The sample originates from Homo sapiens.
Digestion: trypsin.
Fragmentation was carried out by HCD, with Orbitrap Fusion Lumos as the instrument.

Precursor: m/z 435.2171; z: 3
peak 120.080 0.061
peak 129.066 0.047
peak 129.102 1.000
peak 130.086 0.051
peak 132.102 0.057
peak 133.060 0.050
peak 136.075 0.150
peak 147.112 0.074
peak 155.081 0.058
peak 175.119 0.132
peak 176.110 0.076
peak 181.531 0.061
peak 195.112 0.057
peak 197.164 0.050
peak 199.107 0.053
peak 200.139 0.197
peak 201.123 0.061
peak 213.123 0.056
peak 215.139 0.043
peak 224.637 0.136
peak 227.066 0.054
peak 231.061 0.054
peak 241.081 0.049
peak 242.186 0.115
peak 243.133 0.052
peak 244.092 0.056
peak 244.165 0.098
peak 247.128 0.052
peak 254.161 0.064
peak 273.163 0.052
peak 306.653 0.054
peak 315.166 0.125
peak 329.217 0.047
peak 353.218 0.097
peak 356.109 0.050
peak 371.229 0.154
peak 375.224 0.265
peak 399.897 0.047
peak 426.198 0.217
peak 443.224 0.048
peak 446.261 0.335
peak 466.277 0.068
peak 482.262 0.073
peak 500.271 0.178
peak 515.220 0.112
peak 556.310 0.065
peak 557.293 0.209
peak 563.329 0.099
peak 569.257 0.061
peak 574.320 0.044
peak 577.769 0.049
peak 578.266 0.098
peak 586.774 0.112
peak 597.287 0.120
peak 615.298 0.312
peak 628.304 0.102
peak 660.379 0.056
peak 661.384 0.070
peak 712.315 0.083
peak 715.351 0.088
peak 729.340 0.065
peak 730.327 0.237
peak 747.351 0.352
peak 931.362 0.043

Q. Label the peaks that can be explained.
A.
132.102	y1
247.128	y2
375.224	y3
446.261	y4
574.320	y5
242.186	b2
371.229	b3
500.271	b4
615.298	b5
730.327	b6
586.774	b10^2+
556.310	y5-18
557.293	y5-17
353.218	b3-18
482.262	b4-18
597.287	b5-18
712.315	b6-18
577.769	b10-18^2+
578.266	b10-17^2+
315.166	internal AKD
443.224	internal DQAK

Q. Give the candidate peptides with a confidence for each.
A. KLEEDDQAKDI
Est. probability: 0.99
Next best: none in contention

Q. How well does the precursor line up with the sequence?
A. The calculated value is m/z 435.2174, and the resulting error is -0.7 ppm.